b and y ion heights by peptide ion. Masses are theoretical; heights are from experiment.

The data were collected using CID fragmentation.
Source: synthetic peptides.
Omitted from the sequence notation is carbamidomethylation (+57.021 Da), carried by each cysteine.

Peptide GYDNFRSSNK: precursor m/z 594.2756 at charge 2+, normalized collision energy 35
221.092 : 0.11 = b2
261.156 : 0.07 = y2
336.119 : 0.08 = b3
348.188 : 0.04 = y3
369.698 : 0.02 = y6 2+
426.720 : 1.00 = y7 2+
435.220 : 0.15 = y4
450.162 : 0.04 = b4
464.201 : 0.10 = b8 2+
484.233 : 0.51 = y8 2+
565.765 : 0.13 = y9 2+
738.389 : 0.16 = y6
753.331 : 0.22 = b6
840.363 : 0.10 = b7
852.432 : 0.16 = y7
927.396 : 0.19 = b8
967.459 : 0.24 = y8
1041.438 : 0.36 = b9

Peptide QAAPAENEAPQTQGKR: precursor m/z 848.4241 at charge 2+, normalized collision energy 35
713.358 : 1.00 = y13 2+
748.876 : 0.38 = y14 2+
784.395 : 0.08 = y15 2+
814.453 : 0.62 = y7
882.395 : 0.08 = b9
885.490 : 0.38 = y8
1128.576 : 0.23 = y10
1425.708 : 0.23 = y13

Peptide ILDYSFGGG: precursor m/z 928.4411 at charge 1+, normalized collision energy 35
337.151 : 0.04 = y4
342.202 : 0.13 = b3
424.183 : 0.16 = y5
505.266 : 0.11 = b4
587.246 : 0.26 = y6
592.298 : 0.25 = b5
702.273 : 0.24 = y7
739.366 : 1.00 = b6
796.388 : 0.71 = b7
815.357 : 0.03 = y8
853.409 : 0.65 = b8

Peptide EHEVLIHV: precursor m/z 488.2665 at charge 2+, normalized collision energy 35
255.145 : 0.42 = y2
267.109 : 0.27 = b2
304.656 : 0.01 = b5 2+
361.198 : 0.01 = b6 2+
368.229 : 0.20 = y3
396.151 : 0.18 = b3
423.745 : 0.29 = y7 2+
429.727 : 1.00 = b7 2+
481.313 : 0.59 = y4
495.220 : 0.02 = b4
580.382 : 0.34 = y5
608.304 : 0.09 = b5
709.424 : 0.71 = y6
721.388 : 0.26 = b6
858.447 : 0.06 = b7

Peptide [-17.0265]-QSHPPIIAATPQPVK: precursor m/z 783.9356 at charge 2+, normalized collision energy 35
336.130 : 0.13 = b3
343.234 : 0.10 = y3
433.183 : 0.03 = b4
567.848 : 0.01 = y11 2+
568.345 : 0.11 = y5
616.374 : 1.00 = y12 2+
643.320 : 0.12 = b6
661.349 : 0.02 = b13 2+
669.393 : 0.06 = y6
684.904 : 0.04 = y13 2+
728.420 : 0.02 = y14 2+
740.430 : 0.08 = y7
756.404 : 0.14 = b7
811.467 : 0.20 = y8
827.441 : 0.06 = b8
898.478 : 0.06 = b9
924.551 : 0.17 = y9
999.526 : 0.08 = b10
1037.635 : 0.03 = y10
1096.579 : 0.01 = b11
1134.688 : 0.18 = y11
1224.637 : 0.15 = b12
1231.741 : 0.29 = y12
1420.758 : 0.03 = b14

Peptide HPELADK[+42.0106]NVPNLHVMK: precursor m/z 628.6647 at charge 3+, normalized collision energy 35
189.114 : 0.01 = y3 2+
235.119 : 0.07 = b2
278.153 : 0.03 = y2
364.162 : 0.04 = b3
371.207 : 0.02 = y6 2+
377.222 : 0.04 = y3
417.211 : 0.10 = b7 2+
419.734 : 0.27 = y7 2+
469.268 : 0.08 = y8 2+
474.233 : 0.15 = b8 2+
477.246 : 0.04 = b4
514.281 : 0.25 = y4
523.767 : 0.40 = b9 2+
526.289 : 0.07 = y9 2+
548.283 : 0.07 = b5
572.293 : 0.09 = b10 2+
611.342 : 0.41 = y10 2+
663.310 : 0.08 = b6
668.856 : 0.03 = y11 2+
685.857 : 0.04 = b12 2+
704.374 : 0.04 = y12 2+
741.408 : 0.03 = y6
754.386 : 0.05 = b13 2+
760.916 : 0.09 = y13 2+
803.920 : 0.13 = b14 2+
825.438 : 0.15 = y14 2+
833.415 : 0.11 = b7
838.460 : 1.00 = y7
869.441 : 0.18 = b15 2+
873.964 : 0.29 = y15 2+
937.529 : 0.05 = y8
947.458 : 0.19 = b8
1046.526 : 0.11 = b9
1051.572 : 0.04 = y9

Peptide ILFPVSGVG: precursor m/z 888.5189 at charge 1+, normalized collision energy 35
319.161 : 0.02 = y4
471.297 : 0.01 = b4
515.282 : 0.77 = y6
570.365 : 0.10 = b5
657.397 : 0.14 = b6
662.351 : 0.43 = y7
714.419 : 0.14 = b7
775.435 : 0.01 = y8
813.487 : 1.00 = b8

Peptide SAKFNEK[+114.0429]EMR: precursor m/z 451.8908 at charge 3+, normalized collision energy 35
159.076 : 0.06 = b2
175.119 : 0.06 = y1
287.171 : 0.02 = b3
306.159 : 0.30 = y2
339.166 : 0.18 = b6 2+
403.695 : 0.07 = y5 2+
434.240 : 0.09 = b4
435.202 : 0.44 = y3
460.235 : 0.04 = b7 2+
524.757 : 0.10 = b8 2+
534.251 : 0.16 = y7 2+
548.283 : 0.08 = b5
590.277 : 0.14 = b9 2+
598.298 : 1.00 = y8 2+
633.817 : 0.10 = y9 2+
677.325 : 0.15 = b6
806.383 : 0.01 = y5

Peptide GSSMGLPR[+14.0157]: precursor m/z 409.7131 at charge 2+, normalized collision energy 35
145.061 : 0.03 = b2
189.135 : 0.01 = y1
232.093 : 0.03 = b3
286.187 : 0.46 = y2
294.170 : 0.03 = y5 2+
337.686 : 0.49 = y6 2+
363.133 : 0.31 = b4
381.202 : 0.05 = y7 2+
399.271 : 0.17 = y3
420.155 : 0.05 = b5
456.293 : 1.00 = y4
533.239 : 0.25 = b6
587.333 : 0.18 = y5
630.292 : 0.01 = b7
674.365 : 0.11 = y6